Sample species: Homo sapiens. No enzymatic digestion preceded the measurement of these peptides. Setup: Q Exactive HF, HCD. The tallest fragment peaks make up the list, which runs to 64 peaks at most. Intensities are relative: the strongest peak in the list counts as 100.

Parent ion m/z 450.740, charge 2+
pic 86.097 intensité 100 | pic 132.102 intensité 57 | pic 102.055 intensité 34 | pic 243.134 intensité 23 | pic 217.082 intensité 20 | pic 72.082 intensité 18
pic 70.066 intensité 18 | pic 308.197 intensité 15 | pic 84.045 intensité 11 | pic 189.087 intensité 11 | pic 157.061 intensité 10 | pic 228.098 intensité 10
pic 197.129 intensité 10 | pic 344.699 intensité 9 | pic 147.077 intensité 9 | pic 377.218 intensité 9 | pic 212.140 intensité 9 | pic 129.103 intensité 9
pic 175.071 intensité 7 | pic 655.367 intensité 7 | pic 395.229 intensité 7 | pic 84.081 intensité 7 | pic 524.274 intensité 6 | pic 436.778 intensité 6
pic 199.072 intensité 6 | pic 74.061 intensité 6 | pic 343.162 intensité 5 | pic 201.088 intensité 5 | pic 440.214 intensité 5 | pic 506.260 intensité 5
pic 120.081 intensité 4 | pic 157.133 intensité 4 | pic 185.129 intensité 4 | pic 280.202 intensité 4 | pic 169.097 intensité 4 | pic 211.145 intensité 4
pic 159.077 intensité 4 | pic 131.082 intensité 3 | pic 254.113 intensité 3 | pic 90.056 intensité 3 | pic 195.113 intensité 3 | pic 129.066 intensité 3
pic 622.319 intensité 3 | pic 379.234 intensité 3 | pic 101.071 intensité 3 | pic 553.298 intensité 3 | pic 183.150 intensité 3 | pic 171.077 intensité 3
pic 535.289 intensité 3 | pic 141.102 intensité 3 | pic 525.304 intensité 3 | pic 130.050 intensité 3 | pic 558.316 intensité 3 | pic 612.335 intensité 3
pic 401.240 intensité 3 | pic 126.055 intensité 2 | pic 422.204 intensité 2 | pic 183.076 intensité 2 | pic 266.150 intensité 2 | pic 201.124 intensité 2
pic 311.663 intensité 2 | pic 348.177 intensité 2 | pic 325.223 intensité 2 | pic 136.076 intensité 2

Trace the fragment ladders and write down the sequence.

The precursor sits at m/z 450.740 with charge 2+, so the neutral mass is 899.465 Da.

Take water plus a proton (19.018) as the start and read the y series from the C-terminus:
y1 132.102: +113.084 = L/I
y3 348.177: +216.075 = tentatively C + L/I, or D + T, or E + S, order unknown
y5 558.316: +210.139 = tentatively L/I + P, order unknown
y6 655.367: +97.051 = P
Difference between MH+ and the last y ion: 245.11 = a stretch that the mass alone does not identify

Take a proton (1.007) as the start and read the b series from the N-terminus:
b2 175.071: +174.064 = tentatively A + C, or S + S, order unknown
b4 343.162: +168.091 = tentatively A + P, order unknown
b5 440.214: +97.052 = P
b6 553.298: +113.084 = L/I
Difference between MH+ less water and the last b ion: 329.16 = a stretch that the mass alone does not identify

Across the two ladders, b 175.071 to the complement of y 655.367: 71.04 = A

Partial sequence: <174.064>APPL<216.075>L. Read L as L or I.

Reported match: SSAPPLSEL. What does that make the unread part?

SS accounts for the 174.064 gap (calc. 174.064).
SE accounts for the 216.075 gap (calc. 216.075).
Total: 899.460 Da calculated, 899.465 Da from the precursor.

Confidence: 99%
Fragment assignments: immonium P (70.066), immonium E-H2O (84.045), immonium L/I (86.097), immonium E (102.055), int SA-CO (131.082), y1 (132.102), int AP-CO (141.102), a2 (147.077), b2-H2O (157.061), int SA (159.077), int AP (169.097), b2 (175.071), int PL-CO (183.150), int SE-CO (189.087), int PP (195.113), int SE-H2O (199.072), int LS (201.124), int PL (211.145), int SE (217.082), b3-H2O (228.098), y2-H2O (243.134), int APP (266.150), int PPL (308.197), b4 (343.162), y3 (348.177), int APPL (379.234), int PPLS (395.229), b5-H2O (422.204), b5 (440.214), int PPLSE (524.274), a6 (525.304), b6-H2O (535.289), b6 (553.298), y5 (558.316), b7-H2O (622.319), y6 (655.367)